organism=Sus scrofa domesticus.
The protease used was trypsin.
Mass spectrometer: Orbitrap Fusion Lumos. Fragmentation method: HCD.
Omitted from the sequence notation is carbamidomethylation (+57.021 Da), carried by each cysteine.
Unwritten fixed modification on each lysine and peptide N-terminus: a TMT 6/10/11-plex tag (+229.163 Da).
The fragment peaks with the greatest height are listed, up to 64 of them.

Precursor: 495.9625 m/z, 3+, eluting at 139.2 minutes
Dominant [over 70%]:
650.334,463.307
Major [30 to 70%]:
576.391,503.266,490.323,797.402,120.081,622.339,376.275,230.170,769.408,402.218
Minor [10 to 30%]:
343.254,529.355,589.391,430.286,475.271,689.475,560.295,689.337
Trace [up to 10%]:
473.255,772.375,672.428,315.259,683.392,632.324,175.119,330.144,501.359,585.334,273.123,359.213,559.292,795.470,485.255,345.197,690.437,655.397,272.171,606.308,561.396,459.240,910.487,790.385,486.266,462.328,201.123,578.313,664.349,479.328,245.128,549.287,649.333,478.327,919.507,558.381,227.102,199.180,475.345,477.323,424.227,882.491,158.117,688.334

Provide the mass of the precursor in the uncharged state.
1484.866 Da; that is (m/z − 1.00728) times 3.

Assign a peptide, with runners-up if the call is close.
1) GDTFFIISK (confidence 0.99)

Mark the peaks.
{"imm. F": 120.081, "internal-IS": 201.123, "whole tag": 230.170, "y1": 376.275, "b2": 402.218, "y2": 463.307, "a3": 475.271, "b3-H2O": 485.255, "b3": 503.266, "y3-H2O": 558.381, "y3": 576.391, "a4": 622.339, "b4-H2O": 632.324, "b4": 650.334, "y4": 689.475, "a5": 769.408, "b5": 797.402, "a6": 882.491, "b6": 910.487}

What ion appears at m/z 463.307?
Peak at m/z 463.307, assigned y2: the last 2 residues (SK), charge 1+.

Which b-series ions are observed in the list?
b2, b3, b4, b5 and b6.

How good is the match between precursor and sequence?
Theoretical m/z = 495.9621, thus error = +0.8 ppm.